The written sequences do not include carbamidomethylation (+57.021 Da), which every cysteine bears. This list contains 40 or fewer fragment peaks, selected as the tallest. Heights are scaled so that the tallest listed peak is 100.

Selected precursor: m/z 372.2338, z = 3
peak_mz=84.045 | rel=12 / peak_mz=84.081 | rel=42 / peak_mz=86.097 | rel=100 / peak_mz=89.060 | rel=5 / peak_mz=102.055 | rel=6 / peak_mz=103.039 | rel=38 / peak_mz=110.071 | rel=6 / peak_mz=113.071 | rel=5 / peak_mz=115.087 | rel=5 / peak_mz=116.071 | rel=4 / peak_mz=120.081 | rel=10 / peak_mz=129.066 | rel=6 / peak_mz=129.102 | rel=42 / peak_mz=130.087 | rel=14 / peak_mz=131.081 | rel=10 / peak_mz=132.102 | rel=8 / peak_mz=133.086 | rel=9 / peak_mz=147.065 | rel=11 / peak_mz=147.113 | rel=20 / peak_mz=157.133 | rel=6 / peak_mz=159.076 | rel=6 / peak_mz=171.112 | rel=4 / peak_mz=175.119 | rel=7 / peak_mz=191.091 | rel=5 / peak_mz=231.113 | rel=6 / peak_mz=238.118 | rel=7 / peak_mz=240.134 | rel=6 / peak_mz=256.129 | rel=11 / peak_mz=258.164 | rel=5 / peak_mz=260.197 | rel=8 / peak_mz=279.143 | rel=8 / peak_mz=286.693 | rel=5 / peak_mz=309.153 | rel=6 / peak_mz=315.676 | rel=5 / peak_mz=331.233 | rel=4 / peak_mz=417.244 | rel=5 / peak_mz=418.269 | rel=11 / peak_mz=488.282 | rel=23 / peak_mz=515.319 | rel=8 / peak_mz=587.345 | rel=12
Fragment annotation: 84.045 is imm. E-H2O, 84.081 is imm. K-NH3, 86.097 is imm. L/I, 102.055 is imm. E, 129.102 is y1-H2O, 130.087 is y1-NH3, 147.113 is y1, 171.112 is b3-NH3++, 238.118 is internal PSA-H2O, 256.129 is internal PSA, 258.164 is y5++, 260.197 is y2, 331.233 is y3, 418.269 is y4, 515.319 is y5
Rank 1: TKKELPSALK (confidence 0.99)
Modified residues: none
Elemental formula: C50H91N13O15
Calculated mass: 1113.6758 Da
Precursor mass error: +3.4 ppm
Backbone bonds with an ion: 5 of 9
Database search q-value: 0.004
From protein: Annexin A2 (Anxa2, P07356)
Position in protein: 79-88
Organism: Mus musculus
Measured neutral mass: 1113.680 Da
Order not fixed by the main ion series: T1-L5

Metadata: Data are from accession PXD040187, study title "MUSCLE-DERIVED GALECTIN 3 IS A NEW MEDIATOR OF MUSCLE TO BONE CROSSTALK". Derived from Mus musculus. The study asks whether galectin-3 released by differentiating or mechanically strained muscle cells acts as a myokine that impairs osteoblast differentiation. Proteomics covered secretomes of differentiating C2C12 myoblasts and lysates of MC-3T3 osteoblast progenitors differentiated for 0 or 3 days with or without recombinant galectin-3. Cleaved with trypsin. Spectra from Q Exactive.